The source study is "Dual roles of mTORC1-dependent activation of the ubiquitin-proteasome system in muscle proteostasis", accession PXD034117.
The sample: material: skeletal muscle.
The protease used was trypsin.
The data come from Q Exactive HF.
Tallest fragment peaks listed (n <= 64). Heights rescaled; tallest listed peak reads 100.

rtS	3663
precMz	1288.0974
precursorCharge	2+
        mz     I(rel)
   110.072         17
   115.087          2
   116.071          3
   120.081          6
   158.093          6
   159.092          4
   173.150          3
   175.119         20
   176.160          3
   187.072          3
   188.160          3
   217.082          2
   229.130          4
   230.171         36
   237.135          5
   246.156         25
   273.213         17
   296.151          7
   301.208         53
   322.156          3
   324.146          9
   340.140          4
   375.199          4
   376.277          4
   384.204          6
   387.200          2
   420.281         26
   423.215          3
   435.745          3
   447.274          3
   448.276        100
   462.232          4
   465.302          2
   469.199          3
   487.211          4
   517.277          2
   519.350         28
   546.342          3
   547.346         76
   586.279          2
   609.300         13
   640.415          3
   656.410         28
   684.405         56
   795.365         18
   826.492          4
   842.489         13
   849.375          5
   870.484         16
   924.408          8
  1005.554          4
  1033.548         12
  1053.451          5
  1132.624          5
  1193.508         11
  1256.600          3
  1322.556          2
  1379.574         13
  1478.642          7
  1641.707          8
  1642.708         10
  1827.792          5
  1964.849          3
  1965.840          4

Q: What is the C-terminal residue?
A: Arginine [R].

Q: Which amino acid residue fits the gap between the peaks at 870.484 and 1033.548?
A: The distance between the peaks is 163.064, which fits the residue mass of tyrosine (Y), 163.063.

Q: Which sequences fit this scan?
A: [+229.1629]-AFVHWYVGEGM[+15.9949]EEGEFSEAR (prob. 99%)

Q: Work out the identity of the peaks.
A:
* 175.119 = y1
* 246.156 = y2
* 375.199 = y3
* 462.232 = y4
* 609.300 = y5
* 795.365 = y7
* 924.408 = y8
* 1053.451 = y9
* 301.208 = b1
* 448.276 = b2
* 547.346 = b3
* 684.405 = b4
* 870.484 = b5
* 1033.548 = b6
* 1132.624 = b7
* 158.093 = y1-NH3
* 229.130 = y2-NH3
* 1193.508 = y11-CH4SO
* 1322.556 = y12-CH4SO
* 1379.574 = y13-CH4SO
* 1478.642 = y14-CH4SO
* 1641.707 = y15-CH4SO
* 1827.792 = y16-CH4SO
* 1964.849 = y17-CH4SO
* 273.213 = a1
* 420.281 = a2
* 519.350 = a3
* 656.410 = a4
* 842.489 = a5
* 1005.554 = a6
* 187.072 = GE internal
* 217.082 = SE internal
* 237.135 = VH internal
* 296.151 = HW-CO internal
* 324.146 = HW internal
* 384.204 = FVH internal
* 423.215 = VHW internal
* 487.211 = HWY internal
* 586.279 = VHWY internal
* 110.072 = imm(H)
* 120.081 = imm(F)
* 159.092 = imm(W)
* 230.171 = cleaved tag
* 1642.708 = y15-CH4SO isotope
* 1965.840 = y17-CH4SO isotope